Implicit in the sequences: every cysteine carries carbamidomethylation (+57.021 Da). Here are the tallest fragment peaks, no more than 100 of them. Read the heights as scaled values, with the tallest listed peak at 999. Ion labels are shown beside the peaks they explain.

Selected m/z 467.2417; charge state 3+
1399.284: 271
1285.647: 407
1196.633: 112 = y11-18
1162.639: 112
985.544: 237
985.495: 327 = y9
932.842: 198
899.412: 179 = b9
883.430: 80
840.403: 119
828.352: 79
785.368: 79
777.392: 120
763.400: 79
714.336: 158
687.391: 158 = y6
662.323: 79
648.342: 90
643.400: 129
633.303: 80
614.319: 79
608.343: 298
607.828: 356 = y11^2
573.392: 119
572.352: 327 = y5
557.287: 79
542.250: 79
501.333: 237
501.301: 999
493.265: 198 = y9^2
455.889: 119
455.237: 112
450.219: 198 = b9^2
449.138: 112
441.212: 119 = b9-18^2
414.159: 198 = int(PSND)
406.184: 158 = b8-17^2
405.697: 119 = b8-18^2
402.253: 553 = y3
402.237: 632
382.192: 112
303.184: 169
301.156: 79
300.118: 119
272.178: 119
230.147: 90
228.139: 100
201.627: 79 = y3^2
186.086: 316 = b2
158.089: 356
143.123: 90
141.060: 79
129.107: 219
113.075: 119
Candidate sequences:
1. NATKPSNDAVVQR (90%)
Modified residues: none | Share of listed intensity explained: 33% | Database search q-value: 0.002 | From protein: P25-alpha (T265_06894, A0A074ZEW7) | Residues: 110-122 | Precursor neutral mass: 1398.703 Da

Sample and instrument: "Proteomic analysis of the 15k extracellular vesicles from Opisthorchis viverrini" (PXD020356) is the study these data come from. The sample material stems from Opisthorchis viverrini. Sample conditions: material: extracellular vesicles pelleting at 15,000 g (microvesicles); extract: EV cargo (luminal) proteins. The digest was prepared with trypsin. Source instrument: TripleTOF 6600.